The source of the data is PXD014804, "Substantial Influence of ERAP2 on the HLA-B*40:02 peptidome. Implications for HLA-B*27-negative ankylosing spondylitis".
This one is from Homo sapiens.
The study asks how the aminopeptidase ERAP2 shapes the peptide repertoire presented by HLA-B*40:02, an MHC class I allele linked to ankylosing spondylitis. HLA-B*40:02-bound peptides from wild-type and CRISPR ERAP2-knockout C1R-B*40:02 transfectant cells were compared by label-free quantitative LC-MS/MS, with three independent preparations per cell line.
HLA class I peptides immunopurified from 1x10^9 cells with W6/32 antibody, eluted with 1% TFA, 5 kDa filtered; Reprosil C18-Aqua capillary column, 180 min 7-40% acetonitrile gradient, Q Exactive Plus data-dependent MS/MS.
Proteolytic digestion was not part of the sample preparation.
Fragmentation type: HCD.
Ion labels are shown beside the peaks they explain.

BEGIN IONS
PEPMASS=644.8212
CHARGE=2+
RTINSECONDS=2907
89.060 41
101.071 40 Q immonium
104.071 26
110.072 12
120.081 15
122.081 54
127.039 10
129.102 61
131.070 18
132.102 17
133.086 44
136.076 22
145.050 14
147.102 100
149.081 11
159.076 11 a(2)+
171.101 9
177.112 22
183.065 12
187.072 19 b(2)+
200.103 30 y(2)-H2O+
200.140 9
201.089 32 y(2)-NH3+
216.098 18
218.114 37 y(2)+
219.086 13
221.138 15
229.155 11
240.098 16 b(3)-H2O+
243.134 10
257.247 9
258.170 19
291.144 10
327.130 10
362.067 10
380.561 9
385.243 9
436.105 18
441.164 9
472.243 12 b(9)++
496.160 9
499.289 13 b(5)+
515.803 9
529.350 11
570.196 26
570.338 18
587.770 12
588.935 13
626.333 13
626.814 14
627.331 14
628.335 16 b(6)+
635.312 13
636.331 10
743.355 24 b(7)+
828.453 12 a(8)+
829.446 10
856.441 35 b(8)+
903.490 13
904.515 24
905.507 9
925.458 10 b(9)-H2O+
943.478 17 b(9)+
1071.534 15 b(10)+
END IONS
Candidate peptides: {"GEAKIEDLSQQA": 0.99}
PTMs: none
Chemical formula: C53H89N15O22
Error: -2.2 ppm
Protein: Nascent polypeptide-associated complex subunit alpha (NACA, Q13765)
Position in protein: 124-135
Protein's organism: Homo sapiens